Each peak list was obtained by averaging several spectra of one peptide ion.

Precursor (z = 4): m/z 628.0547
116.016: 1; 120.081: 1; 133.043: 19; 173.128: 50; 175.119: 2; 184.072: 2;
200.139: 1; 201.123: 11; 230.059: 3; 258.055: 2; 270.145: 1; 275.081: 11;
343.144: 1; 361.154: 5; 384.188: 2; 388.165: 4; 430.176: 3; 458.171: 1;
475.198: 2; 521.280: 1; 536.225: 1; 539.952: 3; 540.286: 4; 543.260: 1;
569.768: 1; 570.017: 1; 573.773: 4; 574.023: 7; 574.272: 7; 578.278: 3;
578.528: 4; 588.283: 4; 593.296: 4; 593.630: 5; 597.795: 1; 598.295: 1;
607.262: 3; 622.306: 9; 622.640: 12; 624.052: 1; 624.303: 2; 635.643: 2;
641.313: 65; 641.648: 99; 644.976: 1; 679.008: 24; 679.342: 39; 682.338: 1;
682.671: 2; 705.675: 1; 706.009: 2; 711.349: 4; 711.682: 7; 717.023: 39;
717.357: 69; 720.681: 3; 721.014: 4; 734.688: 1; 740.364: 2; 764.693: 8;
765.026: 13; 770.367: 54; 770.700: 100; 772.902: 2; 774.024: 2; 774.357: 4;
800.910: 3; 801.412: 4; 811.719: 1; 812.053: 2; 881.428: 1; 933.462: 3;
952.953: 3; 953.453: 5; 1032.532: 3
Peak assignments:
| m/z | ion |
|---|---|
| 120.08 | Imm-F |
| 133.04 | Imm-C(cam) |
| 173.13 | a2 |
| 175.12 | y1 |
| 201.12 | b2 |
| 343.14 | b3-H2O |
| 361.15 | b3 |
| 388.17 | int(LC[+57.0215]N) |
| 458.17 | b4-NH3 |
| 475.20 | b4 |
| 536.23 | y5 |
| 539.95 | y16+++ |
| 540.29 | y16+++ 13C |
| 588.28 | b5 |
| 593.30 | y17+++ |
| 593.63 | y17+++ 13C |
| 597.80 | y12++ |
| 598.30 | y12++ 13C |
| 607.26 | y6 |
| 622.31 | y18+++ |
| 622.64 | y18+++ 13C |
| 641.31 | y19+++ |
| 641.65 | y19+++ 13C |
| 679.01 | y20+++ |
| 679.34 | y20+++ 13C |
| 717.02 | y21+++ |
| 717.36 | y21+++ 13C |
| 770.37 | y22+++ |
| 770.70 | y22+++ 13C |
| 800.91 | y16-NH3++ |
| 801.41 | y16-NH3++ 13C |
| 952.95 | y19-NH3++ |
| 953.45 | y19-NH3++ 13C |
Matches:
* SLC[+57.0215]NLGSC[+57.0215]GPRIAVGGFRAGSC[+57.0215]GR, 0.90
Modifications: carbamidomethylation on C3, carbamidomethylation on C8 and carbamidomethylation on C22
Formula: C101H169N37O32S3
Monoisotopic mass: 2508.1897 Da
Share of listed intensity explained: 83%
Protein match: Keratin, type II cuticular Hb5 (KRT85, P78386)
Species: Homo sapiens
Order not fixed by the main ion series: S1-L2, G9-I12, A13-R18, G20-G23

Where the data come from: The biological source of the sample is Homo sapiens. The experiment used HCD for fragmentation.